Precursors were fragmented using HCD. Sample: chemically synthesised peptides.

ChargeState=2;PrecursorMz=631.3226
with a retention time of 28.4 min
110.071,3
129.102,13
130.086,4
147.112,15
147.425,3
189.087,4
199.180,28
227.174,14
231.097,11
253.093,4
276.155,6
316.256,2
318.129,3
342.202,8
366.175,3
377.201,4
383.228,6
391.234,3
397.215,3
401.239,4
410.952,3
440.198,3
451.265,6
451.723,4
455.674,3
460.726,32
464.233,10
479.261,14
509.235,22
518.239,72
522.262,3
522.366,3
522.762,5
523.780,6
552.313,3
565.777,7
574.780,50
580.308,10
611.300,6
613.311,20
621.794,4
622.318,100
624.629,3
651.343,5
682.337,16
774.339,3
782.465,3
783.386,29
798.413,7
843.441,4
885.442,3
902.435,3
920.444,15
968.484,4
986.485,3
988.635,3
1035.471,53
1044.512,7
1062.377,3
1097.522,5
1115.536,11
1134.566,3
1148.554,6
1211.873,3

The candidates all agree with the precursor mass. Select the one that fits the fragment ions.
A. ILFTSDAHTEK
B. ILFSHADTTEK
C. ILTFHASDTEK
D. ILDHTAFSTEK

D

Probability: 99%
Fragment annotation:
mz,ion
622.318,parent-H2O++
518.239,y9++
1035.471,y9
574.780,y10++
460.726,y8++
783.386,y7
199.180,a2
509.235,y9-H2O++
682.337,y6
920.444,y8
147.112,y1
479.261,b4
227.174,b2
129.102,y1-H2O
1115.536,b10
231.097,internal TE
580.308,b5
464.233,y4
342.202,b3
565.777,y10-H2O++
798.413,b7
451.265,a4
276.155,y2
1148.554,y10
611.300,y5
651.343,b6
1097.522,b10-H2O
377.201,y3
968.484,b9-H2O
253.093,internal DH
189.087,internal ST
451.723,y8-H2O++
130.086,y1-NH3
986.485,b9
318.129,internal STE
110.071,immonium H
885.442,b8
552.313,a5
902.435,y8-H2O
366.175,internal LDH